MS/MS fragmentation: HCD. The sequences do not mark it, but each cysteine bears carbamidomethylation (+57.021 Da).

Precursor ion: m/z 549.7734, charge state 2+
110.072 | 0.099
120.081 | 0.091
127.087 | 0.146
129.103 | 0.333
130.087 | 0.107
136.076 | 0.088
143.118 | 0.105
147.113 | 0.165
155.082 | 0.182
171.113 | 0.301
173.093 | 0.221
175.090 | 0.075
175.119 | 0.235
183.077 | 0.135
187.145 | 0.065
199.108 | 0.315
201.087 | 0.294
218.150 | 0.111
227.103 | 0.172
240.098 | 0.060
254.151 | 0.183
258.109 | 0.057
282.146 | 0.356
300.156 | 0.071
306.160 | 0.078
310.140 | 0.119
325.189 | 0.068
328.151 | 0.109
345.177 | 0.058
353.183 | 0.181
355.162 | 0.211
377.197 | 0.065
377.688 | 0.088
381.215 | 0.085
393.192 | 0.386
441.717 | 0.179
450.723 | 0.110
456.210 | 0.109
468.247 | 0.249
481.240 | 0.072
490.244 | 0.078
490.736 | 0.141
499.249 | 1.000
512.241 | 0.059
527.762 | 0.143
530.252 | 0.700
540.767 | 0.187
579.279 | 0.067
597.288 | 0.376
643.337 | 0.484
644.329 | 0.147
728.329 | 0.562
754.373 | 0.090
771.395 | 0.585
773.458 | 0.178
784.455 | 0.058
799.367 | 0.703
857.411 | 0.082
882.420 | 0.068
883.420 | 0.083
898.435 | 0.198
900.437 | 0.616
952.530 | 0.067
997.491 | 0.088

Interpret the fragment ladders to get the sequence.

Precursor record: m/z 549.7734 | charge 2+ | neutral mass 1097.532 Da.

y ladder, read from the C-terminal end, beginning with water plus a proton (19.018):
y1 175.119: +156.101 = R
y2 306.160: +131.041 = M
y3 393.192: +87.032 = S
y4 530.252: +137.060 = H
y5 643.337: +113.085 = L/I
y6 771.395: +128.058 = Q
y7 900.437: +129.042 = E
y8 997.491: +97.054 = P
Step from the final y ion to the whole peptide (MH+): 101.05 = T

b ions read from the N-terminal end; the starting point is a proton (1.007):
b2 199.108: +198.101 = a gap that may be P + T (this step gives no order)
b3 328.151: +129.043 = E
b4 456.210: +128.059 = Q

Answer: the peptide is TPEQLHSMR, with calculated mass 1097.529 Da. The masses do not tell L from I, so that choice is not read from the ladders.

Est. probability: 99%
Fragment matches: y8²⁺ = 499.249, y4 = 530.252, y7 = 900.437, y6 = 771.395, y5 = 643.337, y3 = 393.192, b2 = 199.108, a2 = 171.113, PEQL internal = 468.247, y1 = 175.119, PEQ internal = 355.162, precursor-H2O²⁺ = 540.767, y7-H2O²⁺ = 441.717, PE internal = 227.103, y8-NH3²⁺ = 490.736, b3-H2O = 310.140, y7²⁺ = 450.723, b4 = 456.210, b3 = 328.151, H immonium = 110.072, y6-NH3 = 754.373, y6-NH3²⁺ = 377.688, y8 = 997.491, y2 = 306.160, y8-H2O²⁺ = 490.244, a3 = 300.156, y7-H2O = 882.420, y6-H2O²⁺ = 377.197, EQ-H2O internal = 240.098, y4-H2O = 512.241, EQ internal = 258.109